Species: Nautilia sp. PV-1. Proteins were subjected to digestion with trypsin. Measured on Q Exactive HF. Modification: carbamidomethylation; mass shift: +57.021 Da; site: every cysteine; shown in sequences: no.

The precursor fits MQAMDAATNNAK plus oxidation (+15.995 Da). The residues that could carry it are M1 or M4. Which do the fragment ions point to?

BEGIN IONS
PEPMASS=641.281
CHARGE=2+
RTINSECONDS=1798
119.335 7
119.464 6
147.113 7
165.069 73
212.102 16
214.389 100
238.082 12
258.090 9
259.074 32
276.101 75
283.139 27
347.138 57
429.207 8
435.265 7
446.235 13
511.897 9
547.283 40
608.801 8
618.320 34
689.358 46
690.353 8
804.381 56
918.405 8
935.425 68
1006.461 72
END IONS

Evidence: b(2) at 276.101, y(9) at 935.425 and y(10) at 1006.461. Fits M1. Does not fit M4. Assigned site M1: M(ox)QAMDAATNNAK.

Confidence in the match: high
Annotated peaks:
147.113 → y(1)
212.102 → b(2)-CH4SO
258.090 → b(2)-H2O
259.074 → b(2)-NH3
276.101 → b(2)
283.139 → b(3)-CH4SO
347.138 → b(3)
429.207 → y(4)-NH3
446.235 → y(4)
547.283 → y(5)
618.320 → y(6)
689.358 → y(7)
804.381 → y(8)
918.405 → y(9)-NH3
935.425 → y(9)
1006.461 → y(10)